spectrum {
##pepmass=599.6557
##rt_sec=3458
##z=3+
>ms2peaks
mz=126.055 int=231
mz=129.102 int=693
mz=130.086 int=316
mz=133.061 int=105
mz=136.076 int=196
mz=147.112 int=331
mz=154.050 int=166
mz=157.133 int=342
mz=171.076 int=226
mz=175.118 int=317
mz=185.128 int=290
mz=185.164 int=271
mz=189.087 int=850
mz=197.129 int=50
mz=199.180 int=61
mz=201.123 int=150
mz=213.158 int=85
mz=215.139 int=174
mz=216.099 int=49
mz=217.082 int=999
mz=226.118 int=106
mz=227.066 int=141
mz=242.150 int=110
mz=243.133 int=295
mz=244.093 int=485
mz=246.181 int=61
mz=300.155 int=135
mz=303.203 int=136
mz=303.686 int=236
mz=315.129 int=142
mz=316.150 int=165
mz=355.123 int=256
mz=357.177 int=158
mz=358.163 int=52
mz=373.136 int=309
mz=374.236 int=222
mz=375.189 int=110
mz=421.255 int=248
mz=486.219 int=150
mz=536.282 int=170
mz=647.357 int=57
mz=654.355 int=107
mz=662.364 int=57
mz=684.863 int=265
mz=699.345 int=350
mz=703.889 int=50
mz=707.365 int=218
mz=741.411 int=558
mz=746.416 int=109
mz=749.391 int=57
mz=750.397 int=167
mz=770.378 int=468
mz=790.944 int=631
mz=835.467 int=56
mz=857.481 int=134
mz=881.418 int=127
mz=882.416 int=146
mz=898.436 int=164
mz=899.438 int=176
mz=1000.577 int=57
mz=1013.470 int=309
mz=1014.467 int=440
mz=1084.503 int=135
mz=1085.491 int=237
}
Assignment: SEVITRFEKGFEAGVK
Posterior probability: 99%
Alternatives: n/a
Modified residues: none | Calculated mass: 1795.9468 Da | Explained intensity: 39% | Bonds covered: 9 of 15 | From protein: BMP family protein (lpp, Q4U3W7) | Precursor neutral mass: 1795.945 Da
Ion assignments: 147.112 = y1, 246.181 = y2, 303.203 = y3, 374.236 = y4, 707.365 = y7, 835.467 = y8, 684.863 = y12++, 741.411 = y13++, 790.944 = y14++, 217.082 = b2, 316.150 = b3, 129.102 = y1-H2O, 130.086 = y1-NH3, 189.087 = a2, 357.177 = int. EAGV
Looks chimeric with: LADQAYDFVR (2+), giving 175.118 = y1, 185.128 = b2, 300.155 = b3, 421.255 = y3, 536.282 = y4, 699.345 = y5, 770.378 = y6, 898.436 = y7, 1013.470 = y8, 1084.503 = y9

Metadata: Source species: Streptococcus mutans serotype C. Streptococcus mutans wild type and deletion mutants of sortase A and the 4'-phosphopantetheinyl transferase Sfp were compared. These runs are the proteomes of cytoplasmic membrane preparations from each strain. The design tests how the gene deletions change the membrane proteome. Experimental condition: material: cytoplasmic membrane; medium: Terleckyj defined medium; genotype: wild type. Enzyme used for proteolysis: trypsin. Measurements were performed with Q Exactive HF as the instrument.